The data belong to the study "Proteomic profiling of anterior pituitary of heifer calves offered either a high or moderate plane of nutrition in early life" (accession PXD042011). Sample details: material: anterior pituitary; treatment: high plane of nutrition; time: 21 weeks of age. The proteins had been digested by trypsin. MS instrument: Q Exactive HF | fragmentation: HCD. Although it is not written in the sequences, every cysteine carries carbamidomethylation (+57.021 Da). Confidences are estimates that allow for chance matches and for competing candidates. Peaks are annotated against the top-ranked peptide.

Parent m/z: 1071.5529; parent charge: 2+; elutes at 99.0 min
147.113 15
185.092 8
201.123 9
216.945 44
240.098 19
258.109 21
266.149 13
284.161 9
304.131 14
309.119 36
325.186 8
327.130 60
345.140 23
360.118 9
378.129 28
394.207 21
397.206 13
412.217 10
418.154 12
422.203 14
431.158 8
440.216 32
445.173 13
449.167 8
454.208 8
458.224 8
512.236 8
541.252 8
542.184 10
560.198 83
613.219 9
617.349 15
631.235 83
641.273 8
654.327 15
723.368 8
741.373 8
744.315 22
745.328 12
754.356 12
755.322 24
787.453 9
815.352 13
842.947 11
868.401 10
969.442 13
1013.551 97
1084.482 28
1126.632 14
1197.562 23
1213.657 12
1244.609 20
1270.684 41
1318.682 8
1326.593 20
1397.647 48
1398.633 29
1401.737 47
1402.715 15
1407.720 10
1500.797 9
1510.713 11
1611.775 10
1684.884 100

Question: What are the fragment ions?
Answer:
mz,ion
147.11,y1
240.10,b2-H2O
258.11,b2
266.15,int. PSV-H2O
284.16,int. PSV
327.13,b3-H2O
345.14,b3
397.21,int. IPEG
440.22,b4-H2O
458.22,b4
617.35,y5
723.37,b7-H2O
741.37,b7
787.45,y7
842.95,y16++
1013.55,y9
1126.63,y10
1213.66,y11
1270.68,y12
1401.74,y13
1500.80,y14
1684.88,y16

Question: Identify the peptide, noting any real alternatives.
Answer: EQSLPSVMGSIPEGILEDIK
Chance of being right: 99%

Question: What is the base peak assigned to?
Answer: The identity of the m/z 1684.884 peak is y16: the last 16 residues (PSVMGSIPEGILEDIK), charge 1+.

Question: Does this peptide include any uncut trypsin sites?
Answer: There are none.

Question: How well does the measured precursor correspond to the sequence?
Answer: With a calculated m/z of 1071.5536, the error comes to -0.6 ppm.